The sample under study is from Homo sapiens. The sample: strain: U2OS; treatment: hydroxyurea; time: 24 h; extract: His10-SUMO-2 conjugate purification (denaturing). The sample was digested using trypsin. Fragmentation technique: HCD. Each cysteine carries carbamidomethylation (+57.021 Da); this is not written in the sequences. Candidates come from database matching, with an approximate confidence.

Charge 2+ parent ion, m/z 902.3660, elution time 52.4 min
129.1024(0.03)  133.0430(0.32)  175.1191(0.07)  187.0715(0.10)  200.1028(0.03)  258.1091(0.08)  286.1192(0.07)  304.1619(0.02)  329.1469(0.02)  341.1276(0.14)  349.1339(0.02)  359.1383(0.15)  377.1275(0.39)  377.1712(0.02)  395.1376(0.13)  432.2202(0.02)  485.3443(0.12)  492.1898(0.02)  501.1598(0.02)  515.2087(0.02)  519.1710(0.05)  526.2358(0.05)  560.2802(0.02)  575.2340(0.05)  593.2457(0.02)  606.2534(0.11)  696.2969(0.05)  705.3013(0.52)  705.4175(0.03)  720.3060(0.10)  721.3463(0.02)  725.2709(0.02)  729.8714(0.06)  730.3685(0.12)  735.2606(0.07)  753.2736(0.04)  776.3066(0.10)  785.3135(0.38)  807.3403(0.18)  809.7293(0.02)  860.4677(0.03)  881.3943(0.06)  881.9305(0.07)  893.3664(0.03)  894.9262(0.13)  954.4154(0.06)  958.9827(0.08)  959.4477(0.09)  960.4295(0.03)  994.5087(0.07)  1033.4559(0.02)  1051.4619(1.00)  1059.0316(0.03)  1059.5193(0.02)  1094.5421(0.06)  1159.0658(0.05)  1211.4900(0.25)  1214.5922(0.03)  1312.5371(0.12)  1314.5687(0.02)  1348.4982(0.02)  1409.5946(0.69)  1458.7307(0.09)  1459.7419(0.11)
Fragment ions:
  175.1191 y1
  304.1619 y2
  432.2202 y3
  560.2802 y4
  720.3060 y5
  807.3403 y6
  954.4154 y7
  1051.4619 y8
  526.2358 y8²⁺
  1211.4900 y9
  606.2534 y9²⁺
  1312.5371 y10
  1409.5946 y11
  705.3013 y11²⁺
  785.3135 y12²⁺
  395.1376 b3
  492.1898 b4
  593.2457 b5
  753.2736 b6
  1033.4559 y8-H2O
  696.2969 y11-H2O²⁺
  776.3066 y12-H2O²⁺
  377.1275 b3-H2O
  575.2340 b5-H2O
  735.2606 b6-H2O
  725.2709 a6
  893.3664 prec-H2O²⁺
  341.1276 internal CPT-H2O
  359.1383 internal CPT
  519.1710 internal CPTC
  133.0430 immonium C(cam)
Top hit: FSCPTCPFSCQQER
ID confidence: 99%
Theoretical neutral mass: 1802.7175 Da; Share of listed intensity explained: 75%; Bond coverage: 12 of 13; Protein match: Zinc finger protein 142 (ZNF142, P52746); Residues: 1104-1117
Further peaks fit a co-eluting peptide: DAAQEAEAGTGLEPGSNSGQCSVPLKK, 3+, precursor 901.09. Ions: b2 187.0715, b3 258.1091, y4 485.3443, b5 515.2087, y14 1458.7307